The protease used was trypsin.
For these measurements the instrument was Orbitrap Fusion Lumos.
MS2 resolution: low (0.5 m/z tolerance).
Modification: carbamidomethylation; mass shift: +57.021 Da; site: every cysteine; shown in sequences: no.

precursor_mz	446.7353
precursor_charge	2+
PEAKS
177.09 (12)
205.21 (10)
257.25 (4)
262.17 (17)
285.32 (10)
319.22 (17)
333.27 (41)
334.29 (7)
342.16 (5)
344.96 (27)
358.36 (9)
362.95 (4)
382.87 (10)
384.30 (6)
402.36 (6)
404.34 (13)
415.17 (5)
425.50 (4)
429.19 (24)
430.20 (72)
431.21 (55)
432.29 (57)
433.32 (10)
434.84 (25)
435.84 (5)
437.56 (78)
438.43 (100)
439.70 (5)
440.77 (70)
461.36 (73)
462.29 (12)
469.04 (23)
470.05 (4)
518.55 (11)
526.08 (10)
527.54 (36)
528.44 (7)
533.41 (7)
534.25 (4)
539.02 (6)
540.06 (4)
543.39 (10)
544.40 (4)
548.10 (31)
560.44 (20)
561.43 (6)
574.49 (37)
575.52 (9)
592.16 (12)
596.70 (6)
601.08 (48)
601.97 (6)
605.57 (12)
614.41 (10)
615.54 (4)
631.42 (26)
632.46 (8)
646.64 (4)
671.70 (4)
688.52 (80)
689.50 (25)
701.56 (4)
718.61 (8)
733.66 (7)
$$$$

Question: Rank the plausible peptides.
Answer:
1) GFNLQASR (99%)

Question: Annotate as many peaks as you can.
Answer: y2+ +SR 262.17, y3+ +A 333.27, y4+ +Q 461.36, y5+ +L 574.49, y6+ +N 688.52, y6++ 344.96, b2+ +GF 205.21, b3+ +N 319.22, b4+ +L 432.29, b5+ +Q 560.44, b6+ +A 631.42, b5-NH3+ 543.39, b6-NH3+ 614.41, a4+ 404.34, precursor-H2O++ 437.56, b4+ 13C 433.32, y4+ 13C 462.29, b5-NH3+ 13C 544.40, b5+ 13C 561.43, y5+ 13C 575.52, b6-NH3+ 13C 615.54, b6+ 13C 632.46, y6+ 13C 689.50